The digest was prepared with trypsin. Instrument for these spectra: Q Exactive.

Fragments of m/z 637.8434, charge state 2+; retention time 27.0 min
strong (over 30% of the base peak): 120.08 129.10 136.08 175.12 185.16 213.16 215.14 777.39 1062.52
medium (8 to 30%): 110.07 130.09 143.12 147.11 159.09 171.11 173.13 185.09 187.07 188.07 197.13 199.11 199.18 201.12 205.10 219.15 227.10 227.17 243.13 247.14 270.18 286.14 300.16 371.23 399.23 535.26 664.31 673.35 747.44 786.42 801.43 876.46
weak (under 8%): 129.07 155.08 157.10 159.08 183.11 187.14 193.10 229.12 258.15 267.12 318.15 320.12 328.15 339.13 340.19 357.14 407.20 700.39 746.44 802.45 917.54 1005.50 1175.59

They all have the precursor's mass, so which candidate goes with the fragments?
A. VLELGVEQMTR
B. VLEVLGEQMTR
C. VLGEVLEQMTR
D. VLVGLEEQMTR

Final answer: C, VLGEVLEQMTR.

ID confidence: confident
Fragment matches:
m/z 175.12: y1
m/z 185.16: a2
m/z 213.16: b2
m/z 270.18: b3
m/z 286.14: internal-GEV
m/z 300.16: internal-LGE
m/z 371.23: a4
m/z 399.23: b4
m/z 407.20: y3
m/z 535.26: y4
m/z 664.31: y5
m/z 777.39: y6
m/z 876.46: y7
m/z 1005.50: y8
m/z 1062.52: y9